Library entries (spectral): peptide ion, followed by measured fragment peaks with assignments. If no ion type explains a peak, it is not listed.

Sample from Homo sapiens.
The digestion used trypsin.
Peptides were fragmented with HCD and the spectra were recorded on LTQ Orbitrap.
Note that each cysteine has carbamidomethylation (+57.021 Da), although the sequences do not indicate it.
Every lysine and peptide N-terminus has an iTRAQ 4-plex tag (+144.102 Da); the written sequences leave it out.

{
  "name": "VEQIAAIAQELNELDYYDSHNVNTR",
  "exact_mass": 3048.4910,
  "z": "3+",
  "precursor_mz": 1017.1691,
  "ions": [[110.071, 9, "Imm-H"], [136.075, 10, "Imm-Y"], [175.118, 8, "y1"], [200.102, 7, "int AQ"], [225.097, 6, "int SH"], [240.097, 10, "int EQ-H2O"], [244.180, 10, "b1"], [258.106, 7, "int EQ"], [276.166, 7, "y2"], [373.182, 6, "y3-NH3"], [373.223, 11, "b2"], [390.208, 33, "y3"], [473.285, 8, "a3"], [489.278, 23, "y4"], [501.281, 100, "b3"], [586.369, 10, "a4"], [603.319, 32, "y5"], [614.364, 48, "b4"], [634.786, 6, "y10^2+"], [685.402, 61, "b5"], [740.378, 8, "y6"], [756.438, 78, "b6"], [827.410, 10, "y7"], [869.522, 8, "b7"]]
}
Conf.: very high